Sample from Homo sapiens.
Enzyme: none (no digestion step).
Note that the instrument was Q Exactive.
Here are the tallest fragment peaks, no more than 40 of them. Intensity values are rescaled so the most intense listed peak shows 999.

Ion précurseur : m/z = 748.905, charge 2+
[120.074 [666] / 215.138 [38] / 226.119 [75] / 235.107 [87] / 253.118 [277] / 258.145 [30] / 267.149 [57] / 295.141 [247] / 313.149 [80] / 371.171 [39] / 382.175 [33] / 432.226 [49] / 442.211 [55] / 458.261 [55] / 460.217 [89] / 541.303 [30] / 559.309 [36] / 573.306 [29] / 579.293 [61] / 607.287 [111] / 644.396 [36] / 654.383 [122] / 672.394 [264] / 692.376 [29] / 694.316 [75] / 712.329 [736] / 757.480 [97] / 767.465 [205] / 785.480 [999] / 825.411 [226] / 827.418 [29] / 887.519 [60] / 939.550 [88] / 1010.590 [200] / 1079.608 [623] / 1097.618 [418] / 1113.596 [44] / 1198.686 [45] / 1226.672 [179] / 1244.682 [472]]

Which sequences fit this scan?
#1 KETVTILPGASFFS (99%)

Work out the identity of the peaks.
internal TI at 215.138; internal PGA at 226.119; y2-H2O at 235.107; y2 at 253.118; b2 at 258.145; internal PGAS at 313.149; y3-H2O at 382.175; b4 at 458.261; internal PGASF at 460.217; b5-H2O at 541.303; b5 at 559.309; internal PGASFF at 607.287; a6 at 644.396; b6-H2O at 654.383; b6 at 672.394; y7-H2O at 694.316; y7 at 712.329; a7 at 757.480; b7-H2O at 767.465; b7 at 785.480; y8 at 825.411; b9 at 939.550; b10 at 1010.590; b11-H2O at 1079.608; b11 at 1097.618; b12-H2O at 1226.672; b12 at 1244.682

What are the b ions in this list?
b2, b4, b5, b6, b7, b9, b10, b11 and b12.

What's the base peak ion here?
m/z 785.480 represents b7, namely the first 7 residues (KETVTIL), charge 1+.

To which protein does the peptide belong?
Succinyl-CoA:3-ketoacid coenzyme A transferase 1, mitochondrial (OXCT1, P55809), residues 368 to 381.

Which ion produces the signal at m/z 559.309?
The peak at m/z 559.309 belongs to b5, i.e. the first 5 residues (KETVT), charge 1+.